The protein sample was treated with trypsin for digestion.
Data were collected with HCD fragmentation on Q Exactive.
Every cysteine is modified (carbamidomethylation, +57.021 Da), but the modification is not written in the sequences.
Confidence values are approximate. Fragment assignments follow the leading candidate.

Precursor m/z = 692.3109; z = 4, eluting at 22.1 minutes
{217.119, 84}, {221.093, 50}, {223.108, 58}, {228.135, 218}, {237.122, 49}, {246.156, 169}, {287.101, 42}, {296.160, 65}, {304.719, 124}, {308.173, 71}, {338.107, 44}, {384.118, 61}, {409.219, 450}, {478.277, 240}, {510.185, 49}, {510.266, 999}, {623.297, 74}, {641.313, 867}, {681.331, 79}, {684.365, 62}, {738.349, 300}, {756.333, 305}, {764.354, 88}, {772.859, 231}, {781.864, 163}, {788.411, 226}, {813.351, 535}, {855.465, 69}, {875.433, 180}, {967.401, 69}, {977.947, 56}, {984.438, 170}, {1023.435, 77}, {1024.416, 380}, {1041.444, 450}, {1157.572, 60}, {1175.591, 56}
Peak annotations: 221.093 -> int YG, 228.135 -> b3, 246.156 -> y2, 287.101 -> int NGD, 308.173 -> int GLH, 409.219 -> y3, 478.277 -> b5, 510.266 -> y4, 623.297 -> y5-H2O, 641.313 -> y5, 681.331 -> b13++, 738.349 -> b14++, 756.333 -> y6, 772.859 -> b15-H2O++, 781.864 -> b15++, 788.411 -> b7, 813.351 -> y7, 875.433 -> b8, 967.401 -> y9-NH3, 1023.435 -> y10-H2O, 1024.416 -> y10-NH3, 1041.444 -> y10, 1157.572 -> b11-H2O, 1175.591 -> b11
Best hit: AVGLHYFSKGN(deam)GENSYGGNGDMTYAR (90%)
Formula: C119H172N34O41S; Monoisotopic mass: 2765.2140 Da; Bond coverage: 15 of 25; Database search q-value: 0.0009; Observed mass: 2765.214 Da